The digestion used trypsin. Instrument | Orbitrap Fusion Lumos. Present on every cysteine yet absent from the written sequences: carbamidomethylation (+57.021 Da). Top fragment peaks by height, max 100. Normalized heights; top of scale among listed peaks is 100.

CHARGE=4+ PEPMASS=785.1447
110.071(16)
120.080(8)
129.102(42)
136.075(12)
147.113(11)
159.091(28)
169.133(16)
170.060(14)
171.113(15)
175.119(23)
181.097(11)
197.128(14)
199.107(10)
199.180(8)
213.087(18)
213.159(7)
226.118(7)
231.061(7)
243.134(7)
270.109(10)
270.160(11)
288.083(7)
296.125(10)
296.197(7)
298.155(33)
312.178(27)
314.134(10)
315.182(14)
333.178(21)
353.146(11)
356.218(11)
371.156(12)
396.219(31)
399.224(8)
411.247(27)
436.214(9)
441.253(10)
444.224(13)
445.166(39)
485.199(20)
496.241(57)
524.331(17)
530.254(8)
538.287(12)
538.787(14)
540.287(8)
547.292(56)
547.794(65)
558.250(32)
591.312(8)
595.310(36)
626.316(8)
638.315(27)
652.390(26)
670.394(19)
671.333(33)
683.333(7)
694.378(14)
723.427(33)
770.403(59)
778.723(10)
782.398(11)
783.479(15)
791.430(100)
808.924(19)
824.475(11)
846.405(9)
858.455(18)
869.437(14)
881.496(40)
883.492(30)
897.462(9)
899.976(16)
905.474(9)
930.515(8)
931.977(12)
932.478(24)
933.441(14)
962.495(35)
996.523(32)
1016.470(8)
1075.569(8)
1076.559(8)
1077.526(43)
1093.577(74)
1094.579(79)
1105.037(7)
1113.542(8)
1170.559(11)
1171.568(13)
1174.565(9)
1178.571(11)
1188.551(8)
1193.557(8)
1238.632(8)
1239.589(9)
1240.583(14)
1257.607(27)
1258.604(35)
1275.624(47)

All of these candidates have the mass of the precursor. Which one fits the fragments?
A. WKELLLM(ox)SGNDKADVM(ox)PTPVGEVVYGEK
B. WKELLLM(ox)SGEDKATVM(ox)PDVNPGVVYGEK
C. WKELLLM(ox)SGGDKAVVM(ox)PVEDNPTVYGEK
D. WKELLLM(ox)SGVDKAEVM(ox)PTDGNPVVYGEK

D, that is, WKELLLM(ox)SGVDKAEVM(ox)PTDGNPVVYGEK.

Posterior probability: 99%
Annotation: y1-H2O at 129.102; imm(Y) at 136.075; y1 at 147.113; imm(W) at 159.091; internal PTD-H2O at 296.125; internal PVV at 296.197; y5(2+) at 298.155; internal PTD at 314.134; b2 at 315.182; y3 at 333.178; internal ELL at 356.218; internal PTDG at 371.156; y7(2+) at 396.219; b3 at 444.224; internal PTDGN at 485.199; y4 at 496.241; b4-NH3 at 540.287; y5 at 595.310; y12(2+) at 638.315; b5 at 670.394; y6 at 694.378; b6 at 783.479; y7 at 791.430; b14(2+) at 808.924; b15(2+) at 858.455; y8 at 905.474; b7 at 930.515; b16(2+) at 931.977; b16(2+) M+1 at 932.478; y9 at 962.495; y10 at 1077.526; y11 at 1178.571; y12-H2O at 1257.607; y12-NH3 at 1258.604; y12 at 1275.624
Likely also present: CFHILVIDDGSPDGTAQIVHR/3 at m/z 784.06, with y1 at 175.119; y2 at 312.178; y3 at 411.247; b3 at 445.166; y4 at 524.331; b4 at 558.250; y5 at 652.390; b5 at 671.333; y6 at 723.427; b6 at 770.403; y7 at 824.475; y8 at 881.496; b7 at 883.492; y9 at 996.523; y10 at 1093.577; b9 at 1113.542; b10 at 1170.559